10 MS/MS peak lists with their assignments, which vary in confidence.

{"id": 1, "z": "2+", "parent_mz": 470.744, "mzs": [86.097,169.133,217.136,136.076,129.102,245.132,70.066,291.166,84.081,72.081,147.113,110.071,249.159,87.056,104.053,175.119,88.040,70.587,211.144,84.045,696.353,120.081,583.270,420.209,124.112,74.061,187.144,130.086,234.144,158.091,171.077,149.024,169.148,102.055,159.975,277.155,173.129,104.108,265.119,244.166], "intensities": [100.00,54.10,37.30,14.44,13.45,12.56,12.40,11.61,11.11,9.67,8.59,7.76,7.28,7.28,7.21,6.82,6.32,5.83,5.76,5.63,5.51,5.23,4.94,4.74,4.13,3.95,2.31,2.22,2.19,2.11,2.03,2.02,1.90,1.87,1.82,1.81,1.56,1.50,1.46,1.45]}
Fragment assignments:
y1	147.11
y2	234.14
y3	291.17
y4	420.21
y5	583.27
y6	696.35
b2	245.13
y1-H2O	129.10
y1-NH3	130.09
a2	217.14
internal IY-CO	249.16
internal IY	277.16
imm. E-H2O	84.05
imm. K-NH3	84.08
imm. L/I	86.10
imm. E	102.06
imm. M	104.05
imm. Y	136.08
Top candidate: LMIYEGSK (0.99)
Modifications: none; Elemental formula: C42H69N9O13S; Protein: Immunoglobulin lambda variable 2-23 (IGLV2-23, P01705)

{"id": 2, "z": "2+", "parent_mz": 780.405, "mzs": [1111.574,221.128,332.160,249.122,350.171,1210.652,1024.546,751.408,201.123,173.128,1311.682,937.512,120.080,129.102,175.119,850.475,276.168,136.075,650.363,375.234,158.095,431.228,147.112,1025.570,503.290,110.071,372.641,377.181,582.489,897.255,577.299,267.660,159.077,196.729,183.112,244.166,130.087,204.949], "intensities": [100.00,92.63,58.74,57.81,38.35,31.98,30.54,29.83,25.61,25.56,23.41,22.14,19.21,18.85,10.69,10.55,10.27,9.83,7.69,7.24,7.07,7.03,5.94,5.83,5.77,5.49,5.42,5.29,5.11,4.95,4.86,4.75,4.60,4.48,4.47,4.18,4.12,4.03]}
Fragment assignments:
y1	175.12
y2	276.17
y3	375.23
y4	503.29
y5	650.36
y6	751.41
y7	850.48
y8	937.51
y9	1024.55
y10	1111.57
y11	1210.65
y12	1311.68
b2	249.12
b3	350.17
y1-NH3	158.10
b3-H2O	332.16
b4-H2O	431.23
a2	221.13
internal TV-CO	173.13
internal TV-H2O	183.11
internal TV	201.12
internal TFQ	377.18
imm. F	120.08
Top candidate: TFTVSSSVTFQVTR (0.99)
Modifications: none; Elemental formula: C69H110N18O23; Protein: Cell adhesion molecule 3 (CADM3, Q8N126)

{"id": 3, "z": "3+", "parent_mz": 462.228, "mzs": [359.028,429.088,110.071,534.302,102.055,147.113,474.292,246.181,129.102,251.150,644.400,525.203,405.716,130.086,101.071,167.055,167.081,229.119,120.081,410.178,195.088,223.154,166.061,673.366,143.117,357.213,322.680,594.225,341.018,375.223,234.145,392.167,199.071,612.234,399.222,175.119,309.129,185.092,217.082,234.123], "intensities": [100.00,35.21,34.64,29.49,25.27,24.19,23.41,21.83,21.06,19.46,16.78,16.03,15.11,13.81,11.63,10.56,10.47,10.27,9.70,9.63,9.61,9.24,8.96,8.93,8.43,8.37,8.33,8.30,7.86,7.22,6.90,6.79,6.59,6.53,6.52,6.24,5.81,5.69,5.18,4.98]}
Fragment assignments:
y1	147.11
y2	246.18
y3	375.22
y4	474.29
y6	644.40
b2	195.09
b3	309.13
b4	410.18
b5	525.20
b6	612.23
y1-H2O	129.10
y1-NH3	130.09
y3-H2O	357.21
b4-H2O	392.17
b6-H2O	594.23
internal EGIV	399.22
imm. E	102.06
imm. H	110.07
Top candidate: HGNTDSEGIVEVK (0.99)
Modifications: none; Elemental formula: C57H93N17O23; Protein: Complement factor I (CFI, P05156)

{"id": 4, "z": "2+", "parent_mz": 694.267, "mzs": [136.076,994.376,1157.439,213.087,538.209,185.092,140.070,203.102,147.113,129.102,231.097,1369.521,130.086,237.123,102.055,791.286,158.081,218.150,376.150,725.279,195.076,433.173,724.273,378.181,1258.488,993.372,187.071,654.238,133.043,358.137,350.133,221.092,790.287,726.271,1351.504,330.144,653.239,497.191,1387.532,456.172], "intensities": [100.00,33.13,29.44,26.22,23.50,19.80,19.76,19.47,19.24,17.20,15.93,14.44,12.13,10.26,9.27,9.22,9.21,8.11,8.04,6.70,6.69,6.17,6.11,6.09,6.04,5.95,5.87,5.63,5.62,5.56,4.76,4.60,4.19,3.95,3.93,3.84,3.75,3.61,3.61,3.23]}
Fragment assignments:
b2	213.09
b5	456.17
y3-NH3	330.14
y10-H2O	1157.44
b2-H2O	195.08
a2	185.09
imm. E	102.06
imm. C(cam)	133.04
imm. Y	136.08
Top candidate: DPGEGC[Carbamidomethyl]YFDGDR (0.60)

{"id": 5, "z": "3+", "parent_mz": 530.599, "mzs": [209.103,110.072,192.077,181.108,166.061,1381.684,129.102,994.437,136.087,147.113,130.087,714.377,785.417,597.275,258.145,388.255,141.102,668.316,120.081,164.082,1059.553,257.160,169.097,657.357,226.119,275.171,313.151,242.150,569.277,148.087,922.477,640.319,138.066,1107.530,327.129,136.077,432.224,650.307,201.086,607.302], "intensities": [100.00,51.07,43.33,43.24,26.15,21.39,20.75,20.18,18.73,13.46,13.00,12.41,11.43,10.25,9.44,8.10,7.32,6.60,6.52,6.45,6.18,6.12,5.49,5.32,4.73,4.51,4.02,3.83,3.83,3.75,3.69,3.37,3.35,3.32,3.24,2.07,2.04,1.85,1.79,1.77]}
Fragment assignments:
y1	147.11
y2	275.17
y3	388.26
y6	657.36
y7	714.38
y8	785.42
y9	922.48
y12²⁺	607.30
y14	1381.68
b2	209.10
b7	668.32
y1-H2O	129.10
y1-NH3	130.09
y2-H2O	257.16
y2-NH3	258.15
b7-H2O	650.31
a2	181.11
a7	640.32
internal PA-CO	141.10
internal PA	169.10
internal PAG	226.12
internal LQ	242.15
internal PAGS	313.15
internal GPGD	327.13
internal PAGSFH	597.28
imm. H	110.07
imm. F	120.08
Top candidate: AHPAGSFHAGPGDLQK (0.99)
Modifications: none; Elemental formula: C70H104N22O21; Protein: Beta-galactoside alpha-2,6-sialyltransferase 2 (ST6GAL2, Q96JF0)

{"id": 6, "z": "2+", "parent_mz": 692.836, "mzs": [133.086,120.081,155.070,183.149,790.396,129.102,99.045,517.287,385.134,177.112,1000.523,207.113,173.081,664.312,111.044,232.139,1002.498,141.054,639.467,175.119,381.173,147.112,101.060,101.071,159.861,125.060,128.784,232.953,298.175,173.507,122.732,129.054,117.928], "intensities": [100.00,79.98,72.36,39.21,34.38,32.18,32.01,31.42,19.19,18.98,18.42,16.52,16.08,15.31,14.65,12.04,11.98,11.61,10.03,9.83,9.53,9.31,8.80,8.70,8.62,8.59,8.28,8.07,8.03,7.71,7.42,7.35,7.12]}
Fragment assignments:
y1	175.12
y2	232.14
y4	517.29
y6	790.40
y8	1000.52
b4	385.13
imm. Q	101.07
Top candidate: [Gln->pyro-Glu]-QDGTPLSWWVGR (0.90)
Modifications: cyclisation to pyroglutamate on the N-terminus; Elemental formula: C64H89N17O18; Protein: Contactin-associated protein-like 4 (CNTNAP4, Q9C0A0)

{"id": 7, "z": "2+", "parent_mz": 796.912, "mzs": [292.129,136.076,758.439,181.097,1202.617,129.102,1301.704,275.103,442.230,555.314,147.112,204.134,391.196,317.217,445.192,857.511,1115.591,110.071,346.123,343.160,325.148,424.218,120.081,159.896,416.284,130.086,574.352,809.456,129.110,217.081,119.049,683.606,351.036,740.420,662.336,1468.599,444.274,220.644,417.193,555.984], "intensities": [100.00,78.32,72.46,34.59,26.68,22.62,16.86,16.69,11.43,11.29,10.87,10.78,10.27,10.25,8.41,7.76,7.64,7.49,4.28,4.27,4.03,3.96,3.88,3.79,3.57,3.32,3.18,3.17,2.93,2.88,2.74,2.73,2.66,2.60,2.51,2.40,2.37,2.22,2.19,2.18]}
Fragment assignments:
y1	147.11
y2	204.13
y3	317.22
y4	416.28
y6	574.35
y8	758.44
y9	857.51
y11	1115.59
y12	1202.62
y13	1301.70
b2	292.13
b3	391.20
y1-H2O	129.10
y1-NH3	130.09
y8-H2O	740.42
b2-NH3	275.10
internal SE	217.08
internal PSGT	343.16
internal SEE	346.12
internal PSGTV	442.23
internal VSEE	445.19
internal PSGTVI	555.31
imm. Y	136.08
Top candidate: YQVSEEVPSGTVIGK (0.99)
Modifications: none; Elemental formula: C70H113N17O25; Protein: Protocadherin-12 (PCDH12, Q9NPG4)

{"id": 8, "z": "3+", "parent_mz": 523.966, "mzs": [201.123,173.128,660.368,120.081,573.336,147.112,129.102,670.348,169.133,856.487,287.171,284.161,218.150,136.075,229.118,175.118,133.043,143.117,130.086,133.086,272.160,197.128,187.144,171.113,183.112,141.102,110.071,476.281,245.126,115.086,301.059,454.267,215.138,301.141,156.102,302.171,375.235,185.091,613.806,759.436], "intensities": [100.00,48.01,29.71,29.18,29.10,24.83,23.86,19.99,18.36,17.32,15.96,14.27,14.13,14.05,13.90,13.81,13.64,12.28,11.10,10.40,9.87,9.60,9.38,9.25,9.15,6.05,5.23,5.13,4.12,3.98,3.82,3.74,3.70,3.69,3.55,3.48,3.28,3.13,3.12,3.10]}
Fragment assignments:
y1	175.12
y3	375.24
y4	476.28
y5	573.34
y5²⁺	287.17
y6	660.37
y7	759.44
y8	856.49
b2	201.12
b3	302.17
b2-H2O	183.11
b3-H2O	284.16
b5-H2O	454.27
a2	173.13
internal LG-CO	143.12
internal PV-CO	169.13
internal LG	171.11
internal SP	185.09
internal LT-CO	187.14
internal PV	197.13
internal LT	215.14
internal TLG	272.16
Top candidate: SLTLGIEPVSPTSLR (0.99)
Modifications: none; Elemental formula: C69H120N18O23; Protein: Vasorin (VASN, Q6EMK4)

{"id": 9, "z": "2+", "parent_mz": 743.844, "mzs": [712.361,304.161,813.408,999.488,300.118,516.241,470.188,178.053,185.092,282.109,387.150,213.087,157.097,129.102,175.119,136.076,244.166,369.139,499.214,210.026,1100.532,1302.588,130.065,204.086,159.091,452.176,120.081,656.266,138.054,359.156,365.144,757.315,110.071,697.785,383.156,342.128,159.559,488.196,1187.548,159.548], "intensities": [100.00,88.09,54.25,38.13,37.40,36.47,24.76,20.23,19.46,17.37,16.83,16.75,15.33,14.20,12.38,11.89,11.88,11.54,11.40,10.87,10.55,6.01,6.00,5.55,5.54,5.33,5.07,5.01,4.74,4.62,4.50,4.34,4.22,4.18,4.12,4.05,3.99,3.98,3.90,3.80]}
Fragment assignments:
y1	175.12
y2	304.16
y4	516.24
y6	712.36
y7	813.41
y8	999.49
y9	1100.53
y11	1302.59
b2	185.09
b3	300.12
b4	387.15
b5	488.20
y4-NH3	499.21
b3-H2O	282.11
b4-H2O	369.14
b5-H2O	470.19
b6-H2O	656.27
b7-H2O	757.32
a2	157.10
a4	359.16
internal PD	213.09
internal PDE	342.13
imm. W	159.09
Top candidate: SPDSTWTPVPDER (0.99)
Modifications: none; Elemental formula: C64H95N17O24; Protein: Semaphorin-6A (SEMA6A, Q9H2E6)

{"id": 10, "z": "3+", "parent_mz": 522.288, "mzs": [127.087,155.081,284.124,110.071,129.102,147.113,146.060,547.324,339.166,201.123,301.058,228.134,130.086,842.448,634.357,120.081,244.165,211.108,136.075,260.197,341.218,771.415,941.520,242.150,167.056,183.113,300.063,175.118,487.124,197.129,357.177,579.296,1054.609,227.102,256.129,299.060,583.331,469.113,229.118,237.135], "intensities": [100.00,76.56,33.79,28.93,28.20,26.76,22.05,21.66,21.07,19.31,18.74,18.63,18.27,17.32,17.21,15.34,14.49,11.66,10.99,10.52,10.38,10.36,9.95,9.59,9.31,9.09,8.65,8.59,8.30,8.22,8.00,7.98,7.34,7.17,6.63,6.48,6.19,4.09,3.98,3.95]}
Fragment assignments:
y1	147.11
y8	941.52
y9	1054.61
b3	284.12
y1-H2O	129.10
y1-NH3	130.09
a3	256.13
imm. F	120.08
imm. Y	136.08
Top candidate: GEPARIKIFEGGYK (0.75)

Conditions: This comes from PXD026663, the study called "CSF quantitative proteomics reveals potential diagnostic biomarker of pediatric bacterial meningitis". Sample origin: Homo sapiens. Enzyme: trypsin. Spectrometer: Q Exactive. The software merged each recognised isotope cluster into one peak at charge 1.